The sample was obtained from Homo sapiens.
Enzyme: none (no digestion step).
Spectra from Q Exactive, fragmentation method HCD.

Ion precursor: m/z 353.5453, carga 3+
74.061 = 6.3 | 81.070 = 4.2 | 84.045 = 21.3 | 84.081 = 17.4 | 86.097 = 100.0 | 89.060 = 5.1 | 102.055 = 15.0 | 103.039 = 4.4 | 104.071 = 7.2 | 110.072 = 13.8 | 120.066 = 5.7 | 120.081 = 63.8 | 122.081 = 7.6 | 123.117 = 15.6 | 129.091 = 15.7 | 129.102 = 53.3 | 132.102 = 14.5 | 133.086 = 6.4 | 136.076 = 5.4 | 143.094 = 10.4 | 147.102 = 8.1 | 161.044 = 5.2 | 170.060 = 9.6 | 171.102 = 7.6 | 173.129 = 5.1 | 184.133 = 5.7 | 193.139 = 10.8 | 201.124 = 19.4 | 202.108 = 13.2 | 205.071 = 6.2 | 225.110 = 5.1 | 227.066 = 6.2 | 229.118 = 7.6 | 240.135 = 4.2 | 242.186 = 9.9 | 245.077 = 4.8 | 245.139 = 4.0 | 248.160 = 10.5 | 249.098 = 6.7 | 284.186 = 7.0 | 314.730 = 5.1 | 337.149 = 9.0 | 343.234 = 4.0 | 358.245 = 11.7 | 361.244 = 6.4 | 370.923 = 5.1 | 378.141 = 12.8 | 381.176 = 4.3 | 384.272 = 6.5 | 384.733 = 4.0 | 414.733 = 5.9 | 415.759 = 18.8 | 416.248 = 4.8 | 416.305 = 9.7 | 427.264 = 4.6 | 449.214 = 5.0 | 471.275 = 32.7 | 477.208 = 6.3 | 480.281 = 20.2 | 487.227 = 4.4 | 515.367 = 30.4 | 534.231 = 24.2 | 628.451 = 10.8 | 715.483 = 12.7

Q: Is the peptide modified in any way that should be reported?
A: The answer is no.

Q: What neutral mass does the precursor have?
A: Evaluating 3 × (m/z − 1.00728) gives 1057.614 Da.

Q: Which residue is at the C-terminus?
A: Leucine or isoleucine (L/I)

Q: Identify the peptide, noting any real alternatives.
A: {"VEDSIVRKL": 0.99}

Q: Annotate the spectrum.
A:
* 132.102 = y1
* 515.367 = y4
* 628.451 = y5
* 314.730 = y5^2
* 715.483 = y6
* 358.245 = y6^2
* 415.759 = y7^2
* 480.281 = y8^2
* 229.118 = b2
* 242.186 = y2-18
* 471.275 = y8-18^2
* 201.124 = a2
* 384.272 = int. VRK
* 84.045 = imm(E-18)
* 84.081 = imm(K-17)
* 86.097 = imm(L/I)
* 102.055 = imm(E)

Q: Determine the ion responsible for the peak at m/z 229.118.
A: That peak, m/z 229.118, is b2: the first 2 residues (VE), charge 1+.